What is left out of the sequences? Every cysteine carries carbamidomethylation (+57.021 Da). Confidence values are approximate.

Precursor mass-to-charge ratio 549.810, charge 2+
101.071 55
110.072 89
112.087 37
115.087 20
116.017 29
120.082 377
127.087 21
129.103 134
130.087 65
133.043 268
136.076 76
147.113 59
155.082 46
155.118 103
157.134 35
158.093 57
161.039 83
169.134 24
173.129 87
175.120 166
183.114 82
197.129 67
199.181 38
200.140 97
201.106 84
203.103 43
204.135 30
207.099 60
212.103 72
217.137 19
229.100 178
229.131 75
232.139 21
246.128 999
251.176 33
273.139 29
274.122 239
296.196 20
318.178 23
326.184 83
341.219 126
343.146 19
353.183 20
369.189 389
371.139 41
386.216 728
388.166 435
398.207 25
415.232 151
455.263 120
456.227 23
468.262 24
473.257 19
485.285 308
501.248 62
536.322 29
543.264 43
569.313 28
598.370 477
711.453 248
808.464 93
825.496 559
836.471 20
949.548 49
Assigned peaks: imm(R-NH3) at 112.087; internal-PG-CO at 127.087; a_1 at 133.043; internal-PG at 155.082; y_1-NH3 at 158.093; internal-VP-CO at 169.134; y_1 at 175.120; internal-VP at 197.129; internal-PGG at 212.103; y_2 at 232.139; a_2 at 246.128; b_2 at 274.122; internal-LNL at 341.219; y_4-NH3 at 369.189; b_3-NH3 at 371.139; y_4 at 386.216; b_3 at 388.166; y_5-NH3 at 468.262; a_4 at 473.257; y_5 at 485.285; b_4 at 501.248; y_6 at 598.370; y_7 at 711.453; y_8-NH3 at 808.464; y_8 at 825.496
Peptide call: CLNLLVPGGR (99%)
Elemental formula: C47H83N15O13S
Share of listed intensity explained: 68%
Source protein: N-6 DNA methylase (FUT82_08430, A0A0B7H098)
Neutral mass: 1097.605 Da

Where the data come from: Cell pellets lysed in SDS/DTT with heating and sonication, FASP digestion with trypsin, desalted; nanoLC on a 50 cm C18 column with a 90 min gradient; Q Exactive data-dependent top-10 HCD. Sample details: material: cell pellet. For digestion, trypsin was used. Run on Q Exactive.